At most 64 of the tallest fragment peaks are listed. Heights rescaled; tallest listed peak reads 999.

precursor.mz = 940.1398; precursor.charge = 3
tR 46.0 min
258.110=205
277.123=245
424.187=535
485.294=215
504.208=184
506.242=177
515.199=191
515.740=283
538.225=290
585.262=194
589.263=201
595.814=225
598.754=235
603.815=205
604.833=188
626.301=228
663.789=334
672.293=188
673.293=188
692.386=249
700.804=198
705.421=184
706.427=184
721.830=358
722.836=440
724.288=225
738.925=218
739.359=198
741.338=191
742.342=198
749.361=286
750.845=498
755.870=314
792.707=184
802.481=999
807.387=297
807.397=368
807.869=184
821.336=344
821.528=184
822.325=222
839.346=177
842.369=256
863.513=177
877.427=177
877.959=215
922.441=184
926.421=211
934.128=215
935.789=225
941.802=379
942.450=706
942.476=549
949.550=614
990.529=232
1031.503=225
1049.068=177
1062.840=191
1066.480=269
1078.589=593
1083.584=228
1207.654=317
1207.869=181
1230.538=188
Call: EFFNDSVNLYNVGIQEFPNFILAK, probability 0.90
Elemental formula: C133H192N30O38
Error: -1.4 ppm
Assigned peaks: 277.123 [b2]; 424.187 [b3]; 506.242 [internal FPNF]; 538.225 [b4]; 705.421 [y6]; 802.481 [y7]; 821.336 [b7-H2O]; 822.325 [b7-NH3]; 839.346 [b7]; 934.128 [prec-H2O(3+)]; 949.550 [y8]; 990.529 [y17(2+)]; 1066.480 [b9]; 1078.589 [y9]; 1083.584 [y19(2+)]

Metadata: Organism(s): Flavobacterium sp. F52. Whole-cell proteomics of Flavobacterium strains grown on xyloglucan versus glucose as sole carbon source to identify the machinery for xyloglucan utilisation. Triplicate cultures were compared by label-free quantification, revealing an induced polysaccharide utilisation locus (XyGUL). The sample: strain: DSM2064 (UW101); material: whole cells; medium: minimal A medium with glucose. The enzyme used for digestion was trypsin. Analysis was carried out on Orbitrap Fusion.